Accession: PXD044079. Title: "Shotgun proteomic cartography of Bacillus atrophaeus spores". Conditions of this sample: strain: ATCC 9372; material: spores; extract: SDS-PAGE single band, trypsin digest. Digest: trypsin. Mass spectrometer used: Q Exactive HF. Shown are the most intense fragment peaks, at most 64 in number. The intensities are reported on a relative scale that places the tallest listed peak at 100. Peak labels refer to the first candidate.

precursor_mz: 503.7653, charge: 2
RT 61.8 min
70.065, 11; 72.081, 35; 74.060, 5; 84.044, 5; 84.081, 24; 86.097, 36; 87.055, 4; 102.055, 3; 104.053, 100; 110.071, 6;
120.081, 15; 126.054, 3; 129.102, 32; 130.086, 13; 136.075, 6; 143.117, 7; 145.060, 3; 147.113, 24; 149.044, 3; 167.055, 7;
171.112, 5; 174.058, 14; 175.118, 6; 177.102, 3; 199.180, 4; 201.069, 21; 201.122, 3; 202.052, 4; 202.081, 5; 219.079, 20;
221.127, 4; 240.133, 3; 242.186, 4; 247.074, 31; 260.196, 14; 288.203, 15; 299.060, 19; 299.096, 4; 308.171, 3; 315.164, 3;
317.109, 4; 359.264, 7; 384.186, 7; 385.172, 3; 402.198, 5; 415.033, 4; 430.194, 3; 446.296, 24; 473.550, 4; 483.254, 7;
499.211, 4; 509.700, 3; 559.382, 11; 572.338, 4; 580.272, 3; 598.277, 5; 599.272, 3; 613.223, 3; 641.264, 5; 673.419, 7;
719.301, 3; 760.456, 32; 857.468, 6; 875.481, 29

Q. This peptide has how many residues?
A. Residue count: 9.

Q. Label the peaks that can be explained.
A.
- 104.053: imm M
- 86.097: imm L/I
- 72.081: imm V
- 129.102: y1-H2O
- 760.456: y7
- 247.074: b2
- 875.481: y8
- 84.081: imm K-NH3
- 446.296: y4
- 147.113: y1
- 219.079: a2
- 260.196: y2
- 130.086: y1-NH3
- 559.382: y5
- 359.264: y3
- 673.419: y6
- 857.468: y8-H2O
- 202.081: int(SN)
- 402.198: int(SNIS)
- 87.055: imm N
- 299.096: int(DSN-H2O)
- 317.109: int(DSN)
- 242.186: y2-H2O
- 315.164: int(SNI)
- 430.194: int(DSNI)
- 201.122: int(IS)

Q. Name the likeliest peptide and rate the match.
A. MDSNISVLK (prob. 99%)

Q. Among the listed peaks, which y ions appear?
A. y1, y2, y3, y4, y5, y6, y7 and y8.